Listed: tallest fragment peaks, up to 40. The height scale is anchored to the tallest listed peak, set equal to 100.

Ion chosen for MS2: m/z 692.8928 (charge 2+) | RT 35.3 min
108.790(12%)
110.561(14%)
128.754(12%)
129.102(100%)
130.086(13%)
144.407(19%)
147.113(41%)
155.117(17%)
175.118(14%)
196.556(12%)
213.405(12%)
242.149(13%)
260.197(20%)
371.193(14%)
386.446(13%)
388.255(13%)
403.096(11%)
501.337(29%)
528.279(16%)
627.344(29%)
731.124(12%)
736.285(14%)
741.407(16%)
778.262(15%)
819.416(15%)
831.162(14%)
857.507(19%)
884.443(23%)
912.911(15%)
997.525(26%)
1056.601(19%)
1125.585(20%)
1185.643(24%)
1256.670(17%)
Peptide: KAEAQVQELQLK
Probability correct: 0.99
Modifications: none; Calculated mass: 1383.7722 Da; Mass error: -0.8 ppm; Backbone bonds with an ion: 9 of 11; Protein's organism: Sparus aurata; Measured neutral mass: 1383.771 Da; Order not shown by the fragments: A4-Q5, Q7-E8
Peak labels:
108.790(12%) <?>
110.561(14%) <?>
128.754(12%) <?>
129.102(100%) <y1-H2O+>
130.086(13%) <y1-NH3+>
144.407(19%) <?>
147.113(41%) <y1+>
155.117(17%) <?>
175.118(14%) <?>
196.556(12%) <?>
213.405(12%) <?>
242.149(13%) <int(LQ)>
260.197(20%) <y2+>
371.193(14%) <int(QEL)>
386.446(13%) <?>
388.255(13%) <y3+>
403.096(11%) <?>
501.337(29%) <y4+>
528.279(16%) <b5+>
627.344(29%) <b6+>
731.124(12%) <?>
736.285(14%) <?>
741.407(16%) <y6-NH3+>
778.262(15%) <?>
819.416(15%) <?>
831.162(14%) <?>
857.507(19%) <y7+>
884.443(23%) <b8+>
912.911(15%) <?>
997.525(26%) <b9+>
1056.601(19%) <y9+>
1125.585(20%) <b10+>
1185.643(24%) <y10+>
1256.670(17%) <y11+>

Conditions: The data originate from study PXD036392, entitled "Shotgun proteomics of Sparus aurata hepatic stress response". organism=Sparus aurata. Sample conditions: material: liver; trial: net handling; time: 45 days. Protein cleavage by trypsin. Instrument = Q Exactive.